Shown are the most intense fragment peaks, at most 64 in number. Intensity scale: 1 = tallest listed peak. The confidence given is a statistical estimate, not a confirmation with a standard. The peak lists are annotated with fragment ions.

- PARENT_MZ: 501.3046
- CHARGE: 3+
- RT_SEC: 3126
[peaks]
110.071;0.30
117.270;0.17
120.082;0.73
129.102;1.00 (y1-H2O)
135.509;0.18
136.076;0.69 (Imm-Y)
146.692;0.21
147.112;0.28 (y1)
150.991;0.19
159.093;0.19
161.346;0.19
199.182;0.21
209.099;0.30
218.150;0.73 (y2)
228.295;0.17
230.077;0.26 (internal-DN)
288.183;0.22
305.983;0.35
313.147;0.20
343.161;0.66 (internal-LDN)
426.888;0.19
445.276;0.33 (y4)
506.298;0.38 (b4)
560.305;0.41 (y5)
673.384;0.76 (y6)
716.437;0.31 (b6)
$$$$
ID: LTKYPLLLDNIAK 0.99
Modified residues: none
Theoretical neutral mass: 1500.8916 Da
Precursor mass error: +0.3 ppm
Intensity explained: 61%
Backbone bonds with an ion: 7 of 12
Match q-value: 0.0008
Protein: Rho guanine nucleotide exchange factor 12 (ARHGEF12, Q9NZN5)
Residues: 937-949
Organism: Homo sapiens

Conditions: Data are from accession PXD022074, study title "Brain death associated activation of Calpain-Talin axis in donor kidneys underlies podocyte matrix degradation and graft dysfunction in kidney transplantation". The sample originates from Homo sapiens. The sample: run type: fraction series; material: kidney cortex biopsy, pooled; fraction: gel slice 05. Enzyme used for proteolysis: trypsin. For these measurements the instrument was Q Exactive HF.